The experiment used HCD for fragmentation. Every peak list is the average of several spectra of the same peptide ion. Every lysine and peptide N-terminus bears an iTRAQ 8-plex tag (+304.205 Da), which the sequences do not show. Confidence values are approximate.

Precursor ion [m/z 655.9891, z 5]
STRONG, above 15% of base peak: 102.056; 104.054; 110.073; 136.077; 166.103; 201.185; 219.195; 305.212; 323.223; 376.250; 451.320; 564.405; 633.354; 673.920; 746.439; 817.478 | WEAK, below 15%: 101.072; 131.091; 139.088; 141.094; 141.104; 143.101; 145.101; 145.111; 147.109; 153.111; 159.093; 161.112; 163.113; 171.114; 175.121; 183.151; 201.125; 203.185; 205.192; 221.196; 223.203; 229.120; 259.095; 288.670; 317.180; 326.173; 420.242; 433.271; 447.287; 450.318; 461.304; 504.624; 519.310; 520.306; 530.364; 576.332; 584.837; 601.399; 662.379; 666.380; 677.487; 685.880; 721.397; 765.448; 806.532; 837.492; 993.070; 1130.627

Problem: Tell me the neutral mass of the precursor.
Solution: 3274.909 Da = 5 × (m/z − 1.00728).

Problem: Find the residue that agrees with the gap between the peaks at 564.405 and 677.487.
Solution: Observed difference: 113.082. Matching residue: leucine or isoleucine (L/I). Residue mass: 113.084.

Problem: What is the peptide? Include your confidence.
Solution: AAEGIAPKPLDANQMAALVELLK (confidence 0.99)

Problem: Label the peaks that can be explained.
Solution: y1 451.320 | b4 633.354 | y2 564.405 | b8++ 673.920 | b5 746.439 | b1 376.250 | cleaved tag 305.212 | Imm-E 102.056 | b6 817.478 | Imm-M 104.054 | b3 576.332 | b2 447.287 | y3 677.487 | y4 806.532 | Imm-Q 101.072 | PLD internal 326.173 | b14++ 993.070 | APK internal 601.399

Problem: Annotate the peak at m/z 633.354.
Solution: That peak, m/z 633.354, is b4: the first 4 residues (AAEG), charge 1+.

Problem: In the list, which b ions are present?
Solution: b1, b2, b3, b4, b5, b6, b8 and b14.

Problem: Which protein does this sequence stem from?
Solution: Aconitate hydratase B (acnB, P36683), residues 13 to 35.

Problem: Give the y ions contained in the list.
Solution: y1, y2, y3 and y4.